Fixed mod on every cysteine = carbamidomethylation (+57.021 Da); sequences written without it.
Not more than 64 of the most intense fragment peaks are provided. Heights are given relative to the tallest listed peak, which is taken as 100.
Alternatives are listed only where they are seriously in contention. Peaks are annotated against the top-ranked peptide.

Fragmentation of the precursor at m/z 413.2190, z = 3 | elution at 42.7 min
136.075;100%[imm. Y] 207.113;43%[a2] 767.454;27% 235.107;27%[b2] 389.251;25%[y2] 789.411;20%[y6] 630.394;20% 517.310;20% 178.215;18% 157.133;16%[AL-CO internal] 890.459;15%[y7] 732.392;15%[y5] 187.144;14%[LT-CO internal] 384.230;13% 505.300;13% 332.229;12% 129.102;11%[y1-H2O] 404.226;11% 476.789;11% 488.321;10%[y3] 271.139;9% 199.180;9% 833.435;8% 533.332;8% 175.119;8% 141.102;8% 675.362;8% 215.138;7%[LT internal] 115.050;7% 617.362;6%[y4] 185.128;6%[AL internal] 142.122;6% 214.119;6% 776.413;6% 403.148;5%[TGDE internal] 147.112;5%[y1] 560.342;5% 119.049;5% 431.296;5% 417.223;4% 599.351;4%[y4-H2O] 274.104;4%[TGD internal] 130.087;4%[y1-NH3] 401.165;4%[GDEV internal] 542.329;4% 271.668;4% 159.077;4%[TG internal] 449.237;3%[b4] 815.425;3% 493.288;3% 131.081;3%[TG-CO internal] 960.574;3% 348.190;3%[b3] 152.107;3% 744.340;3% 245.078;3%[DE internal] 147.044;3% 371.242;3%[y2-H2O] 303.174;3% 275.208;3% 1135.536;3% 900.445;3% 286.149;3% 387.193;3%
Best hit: YALTGDEVK[+114.0429]K (prob. 99%)
Formula: C54H88N14O19 | Monoisotopic mass: 1236.6350 Da | Error: +0.1 ppm | Bond coverage: 8 of 9 | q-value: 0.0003 | Order taken from the database: Y1-A2

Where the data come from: The sample analysed here came from Homo sapiens. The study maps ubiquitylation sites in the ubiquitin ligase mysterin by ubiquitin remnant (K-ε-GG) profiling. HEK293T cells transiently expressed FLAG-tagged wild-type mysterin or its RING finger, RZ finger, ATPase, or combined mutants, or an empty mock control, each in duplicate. Experimental condition: strain: HEK293T; material: cells; genotype: mysterin RING finger mutant (H4014N) overexpression; extract: K-ε-GG ubiquitin remnant peptide enrichment. The proteins were cleaved with trypsin. Instrument = Orbitrap Fusion Lumos; fragmentation = HCD.